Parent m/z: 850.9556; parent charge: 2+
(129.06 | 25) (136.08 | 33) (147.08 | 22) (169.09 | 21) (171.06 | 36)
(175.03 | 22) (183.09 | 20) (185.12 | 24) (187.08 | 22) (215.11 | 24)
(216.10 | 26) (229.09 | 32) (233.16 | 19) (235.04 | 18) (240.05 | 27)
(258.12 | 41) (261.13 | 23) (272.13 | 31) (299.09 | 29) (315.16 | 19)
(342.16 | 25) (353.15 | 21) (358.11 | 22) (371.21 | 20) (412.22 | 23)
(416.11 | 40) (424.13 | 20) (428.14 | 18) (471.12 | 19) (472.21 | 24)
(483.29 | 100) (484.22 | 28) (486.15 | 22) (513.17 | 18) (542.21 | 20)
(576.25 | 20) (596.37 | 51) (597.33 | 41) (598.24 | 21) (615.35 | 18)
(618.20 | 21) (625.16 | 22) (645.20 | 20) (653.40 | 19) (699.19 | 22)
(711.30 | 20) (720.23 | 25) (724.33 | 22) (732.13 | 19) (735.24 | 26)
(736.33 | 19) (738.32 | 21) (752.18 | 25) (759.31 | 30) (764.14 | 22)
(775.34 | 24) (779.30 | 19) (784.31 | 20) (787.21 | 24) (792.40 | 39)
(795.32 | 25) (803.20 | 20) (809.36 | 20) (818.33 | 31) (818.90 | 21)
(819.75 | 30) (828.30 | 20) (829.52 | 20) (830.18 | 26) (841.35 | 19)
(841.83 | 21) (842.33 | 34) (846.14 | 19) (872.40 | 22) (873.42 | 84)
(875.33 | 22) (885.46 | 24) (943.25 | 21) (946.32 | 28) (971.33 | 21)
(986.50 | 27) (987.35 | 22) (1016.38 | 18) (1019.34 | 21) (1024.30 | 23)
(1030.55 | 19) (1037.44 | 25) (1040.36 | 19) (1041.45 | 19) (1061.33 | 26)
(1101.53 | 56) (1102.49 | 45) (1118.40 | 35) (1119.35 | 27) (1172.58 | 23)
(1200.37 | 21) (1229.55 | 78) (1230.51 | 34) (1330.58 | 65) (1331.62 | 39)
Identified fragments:
175.03 y1 +R
272.13 y2 +P
483.29 y4 +PN
596.37 y5 +L
759.31 y6 +Y
873.42 y7 +N
986.50 y8 +I
1101.53 y9 +D
1172.58 y10 +A
1229.55 y11 +G
615.35 y11²⁺
1330.58 y12 +T
171.06 b2 +VA
258.12 b3 +S
371.21 b4 +L
472.21 b5 +T
240.05 b3-H2O
353.15 b4-H2O
842.33 precursor-H2O²⁺
136.08 imm(Y)
484.22 y4 iso1
1102.49 y9 iso1
1230.51 y11 iso1
1331.62 y12 iso1
Proposed peptide: VASLTGADINYLPNPR
Chance of being right: 99%
Modifications: none
Error: +4.3 ppm
Explained intensity: 36%
Bond coverage: 13 of 15
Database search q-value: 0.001
Neutral mass: 1699.897 Da
Order taken from the database: V1-A2, P13-N14

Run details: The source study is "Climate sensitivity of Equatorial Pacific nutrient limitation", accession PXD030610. Sample conditions: organism: marine plankton community; material: filtered near-surface seawater particles. Protein digestion was performed with trypsin. Mass spectrometer used: Orbitrap Fusion. The fragment scans are low resolution (about ±0.5 m/z).